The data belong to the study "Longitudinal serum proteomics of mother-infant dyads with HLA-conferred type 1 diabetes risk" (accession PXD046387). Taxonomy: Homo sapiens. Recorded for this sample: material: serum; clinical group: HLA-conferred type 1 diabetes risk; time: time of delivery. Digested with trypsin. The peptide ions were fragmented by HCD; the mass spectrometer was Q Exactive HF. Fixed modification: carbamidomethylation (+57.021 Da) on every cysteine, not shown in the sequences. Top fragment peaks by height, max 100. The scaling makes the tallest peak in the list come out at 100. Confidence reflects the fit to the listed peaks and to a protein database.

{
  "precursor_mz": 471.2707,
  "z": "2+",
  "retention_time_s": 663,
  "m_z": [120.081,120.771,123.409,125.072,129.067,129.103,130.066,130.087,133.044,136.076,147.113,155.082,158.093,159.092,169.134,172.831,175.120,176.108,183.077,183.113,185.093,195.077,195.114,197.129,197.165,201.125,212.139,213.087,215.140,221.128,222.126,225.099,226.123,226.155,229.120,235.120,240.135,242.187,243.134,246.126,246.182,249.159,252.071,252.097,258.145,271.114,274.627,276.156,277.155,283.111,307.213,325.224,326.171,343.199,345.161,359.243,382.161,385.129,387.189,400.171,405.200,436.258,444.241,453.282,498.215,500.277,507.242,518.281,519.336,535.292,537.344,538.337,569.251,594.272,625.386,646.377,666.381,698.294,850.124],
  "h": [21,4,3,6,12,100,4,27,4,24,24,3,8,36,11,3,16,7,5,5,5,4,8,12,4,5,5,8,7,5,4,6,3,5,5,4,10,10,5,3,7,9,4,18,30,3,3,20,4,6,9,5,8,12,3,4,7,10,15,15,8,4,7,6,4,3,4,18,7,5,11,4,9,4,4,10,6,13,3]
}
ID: (pyro)-EALKLEEK, probability 75%
Precursor neutral mass: 940.527 Da
Identified fragments: 129.103 is y1-18, 258.145 is y2-18, 130.087 is y1-17, 147.113 is y1, 276.156 is y2, 518.281 is y4, 387.189 is y3-18, 537.344 is b5, 646.377 is y5, 405.200 is y3, 519.336 is b5-18, 666.381 is b6, 183.077 is b2, 500.277 is y4-18, 155.082 is a2